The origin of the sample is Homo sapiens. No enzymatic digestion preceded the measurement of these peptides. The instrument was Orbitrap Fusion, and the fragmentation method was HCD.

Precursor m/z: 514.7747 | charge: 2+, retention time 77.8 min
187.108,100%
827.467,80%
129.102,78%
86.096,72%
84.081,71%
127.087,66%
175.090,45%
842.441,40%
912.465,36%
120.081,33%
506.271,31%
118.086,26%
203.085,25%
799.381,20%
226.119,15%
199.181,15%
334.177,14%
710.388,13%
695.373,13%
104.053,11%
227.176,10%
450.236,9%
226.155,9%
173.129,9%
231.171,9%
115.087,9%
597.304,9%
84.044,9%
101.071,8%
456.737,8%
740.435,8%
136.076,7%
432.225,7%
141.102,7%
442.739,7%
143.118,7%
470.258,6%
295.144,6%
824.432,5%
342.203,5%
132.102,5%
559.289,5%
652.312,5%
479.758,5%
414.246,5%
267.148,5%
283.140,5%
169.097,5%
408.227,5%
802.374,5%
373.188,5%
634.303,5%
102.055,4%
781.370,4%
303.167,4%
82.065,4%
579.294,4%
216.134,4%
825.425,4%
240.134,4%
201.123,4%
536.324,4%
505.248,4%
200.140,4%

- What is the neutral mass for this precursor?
  (m/z − 1.00728) × 2 = 1027.535 Da.

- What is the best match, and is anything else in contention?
  LLDAGPQFPA
Reliability: near certain, 99%
Close rivals: n/a

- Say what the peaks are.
  imm. Q-NH3	84.044
imm. L/I	86.096
imm. Q	101.071
imm. F	120.081
y(2)-H2O	169.097
y(2)	187.108
a(2)	199.181
int AGP	226.119
b(2)	227.176
int GPQ	283.140
y(3)	334.177
b(3)	342.203
int PQF	373.188
b(5)	470.258
y(5)	559.289
b(7)	695.373
y(8)	802.374
b(8)-H2O	824.432
b(8)	842.441
Probable second peptide in the scan: AMSSKFFLV [z=2] - y(1) 118.086, b(2) 203.085, y(2) 231.171, b(5) 505.248, b(6) 652.312, y(6) 740.435, b(7) 799.381, y(7) 827.467, b(8) 912.465